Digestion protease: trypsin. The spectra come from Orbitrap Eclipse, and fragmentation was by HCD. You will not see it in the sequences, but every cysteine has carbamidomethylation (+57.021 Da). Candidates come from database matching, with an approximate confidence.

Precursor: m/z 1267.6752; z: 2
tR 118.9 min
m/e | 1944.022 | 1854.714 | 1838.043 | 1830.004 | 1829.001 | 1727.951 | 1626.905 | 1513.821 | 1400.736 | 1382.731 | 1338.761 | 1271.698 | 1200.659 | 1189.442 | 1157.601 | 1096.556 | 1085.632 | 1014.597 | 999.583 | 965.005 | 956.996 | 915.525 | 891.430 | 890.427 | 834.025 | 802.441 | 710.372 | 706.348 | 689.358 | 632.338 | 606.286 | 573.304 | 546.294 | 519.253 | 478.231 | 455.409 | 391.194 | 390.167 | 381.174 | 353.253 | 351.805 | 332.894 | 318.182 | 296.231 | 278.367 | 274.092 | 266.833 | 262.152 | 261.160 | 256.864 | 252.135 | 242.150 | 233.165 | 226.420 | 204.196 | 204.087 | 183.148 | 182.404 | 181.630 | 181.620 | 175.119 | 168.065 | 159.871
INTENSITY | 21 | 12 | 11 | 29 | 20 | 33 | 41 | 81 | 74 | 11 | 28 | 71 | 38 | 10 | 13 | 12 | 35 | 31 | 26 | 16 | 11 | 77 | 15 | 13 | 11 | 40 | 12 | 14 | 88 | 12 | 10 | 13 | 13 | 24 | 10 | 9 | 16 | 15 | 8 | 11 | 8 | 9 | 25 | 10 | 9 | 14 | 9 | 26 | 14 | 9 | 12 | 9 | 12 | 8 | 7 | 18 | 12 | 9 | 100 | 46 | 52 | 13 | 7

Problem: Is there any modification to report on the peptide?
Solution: Negative.

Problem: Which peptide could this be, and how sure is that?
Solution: FLGATTDTTLLEADAVLLGLQESR
Estimated confidence: 0.99
Next best: none found

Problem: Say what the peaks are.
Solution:
175.119,y1
262.152,y2
391.194,y3
519.253,y4
632.338,y5
689.358,y6
802.441,y7
915.525,y8
1014.597,y9
1085.632,y10
1200.659,y11
1271.698,y12
1400.736,y13
1513.821,y14
1626.905,y15
1727.951,y16
1829.001,y17
1944.022,y18
261.160,b2
318.182,b3
706.348,b7
1382.731,y13-H2O
573.304,b6-H2O
890.427,b9-H2O
233.165,a2
242.150,internal-LQ
891.430,b9-H2O 13C
1830.004,y17 13C

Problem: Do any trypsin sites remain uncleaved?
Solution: The peptide contains none.

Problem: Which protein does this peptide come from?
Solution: 28S ribosomal protein S28, mitochondrial isoform X2 (Mrps28, A0A8C2MIG0), residues 152 to 175.